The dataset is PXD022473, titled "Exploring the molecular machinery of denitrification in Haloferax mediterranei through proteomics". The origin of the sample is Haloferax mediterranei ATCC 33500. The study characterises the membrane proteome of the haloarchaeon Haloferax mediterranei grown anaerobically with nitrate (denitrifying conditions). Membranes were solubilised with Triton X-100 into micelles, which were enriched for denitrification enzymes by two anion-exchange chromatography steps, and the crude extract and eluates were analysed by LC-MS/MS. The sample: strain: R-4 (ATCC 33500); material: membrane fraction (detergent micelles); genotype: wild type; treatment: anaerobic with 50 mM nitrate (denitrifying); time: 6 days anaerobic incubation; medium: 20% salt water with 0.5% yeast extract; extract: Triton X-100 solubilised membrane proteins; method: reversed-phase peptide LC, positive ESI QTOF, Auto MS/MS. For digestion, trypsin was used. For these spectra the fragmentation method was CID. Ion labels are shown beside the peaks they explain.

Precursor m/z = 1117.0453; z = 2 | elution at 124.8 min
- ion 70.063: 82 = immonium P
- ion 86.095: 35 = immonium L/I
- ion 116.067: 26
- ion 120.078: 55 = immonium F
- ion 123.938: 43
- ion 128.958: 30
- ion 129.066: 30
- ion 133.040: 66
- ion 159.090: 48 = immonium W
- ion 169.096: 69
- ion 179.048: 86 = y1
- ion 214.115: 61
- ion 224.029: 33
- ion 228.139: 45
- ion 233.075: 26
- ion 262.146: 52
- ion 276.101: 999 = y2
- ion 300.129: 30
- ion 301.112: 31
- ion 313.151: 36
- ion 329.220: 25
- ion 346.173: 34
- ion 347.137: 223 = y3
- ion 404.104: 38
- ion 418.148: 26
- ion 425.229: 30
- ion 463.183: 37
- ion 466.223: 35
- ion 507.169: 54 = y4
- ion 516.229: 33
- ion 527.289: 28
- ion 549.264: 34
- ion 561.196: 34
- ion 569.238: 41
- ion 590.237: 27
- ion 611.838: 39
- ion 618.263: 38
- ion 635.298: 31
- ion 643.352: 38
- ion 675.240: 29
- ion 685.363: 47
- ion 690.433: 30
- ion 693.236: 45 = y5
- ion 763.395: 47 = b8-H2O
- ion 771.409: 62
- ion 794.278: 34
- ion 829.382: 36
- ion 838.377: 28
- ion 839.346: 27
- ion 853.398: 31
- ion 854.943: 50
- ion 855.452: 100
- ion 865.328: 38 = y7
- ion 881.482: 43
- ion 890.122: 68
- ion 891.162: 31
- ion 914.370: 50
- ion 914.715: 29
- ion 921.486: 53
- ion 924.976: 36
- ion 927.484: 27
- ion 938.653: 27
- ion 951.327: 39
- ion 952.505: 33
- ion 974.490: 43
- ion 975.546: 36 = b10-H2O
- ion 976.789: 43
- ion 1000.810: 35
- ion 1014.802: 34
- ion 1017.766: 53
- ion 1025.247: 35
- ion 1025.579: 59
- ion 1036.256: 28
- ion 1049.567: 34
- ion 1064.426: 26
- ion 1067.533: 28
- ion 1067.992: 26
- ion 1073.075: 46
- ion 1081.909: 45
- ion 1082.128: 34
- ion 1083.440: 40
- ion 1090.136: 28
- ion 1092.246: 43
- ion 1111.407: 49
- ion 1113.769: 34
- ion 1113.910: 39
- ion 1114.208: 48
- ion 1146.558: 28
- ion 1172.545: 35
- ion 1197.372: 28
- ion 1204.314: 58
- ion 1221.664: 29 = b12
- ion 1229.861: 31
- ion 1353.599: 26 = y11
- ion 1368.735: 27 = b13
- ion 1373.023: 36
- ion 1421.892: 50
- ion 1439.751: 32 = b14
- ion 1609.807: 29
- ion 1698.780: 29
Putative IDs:
* VPVEGTPTVLDLFATWC(cam)APC(cam)	highly likely
Formula: C101H153N23O30S2 | Theoretical neutral mass: 2232.0595 Da | Precursor error: +7.4 ppm | Matched intensity: 37% | Bond coverage: 9 of 19 | Protein: Thioredoxin (trxA, I3R404) | Position in protein: 73-92 | Taxon: Haloferax mediterranei | Precursor neutral mass: 2232.076 Da | Residues whose order the peaks leave open: V1-V9, L10-L12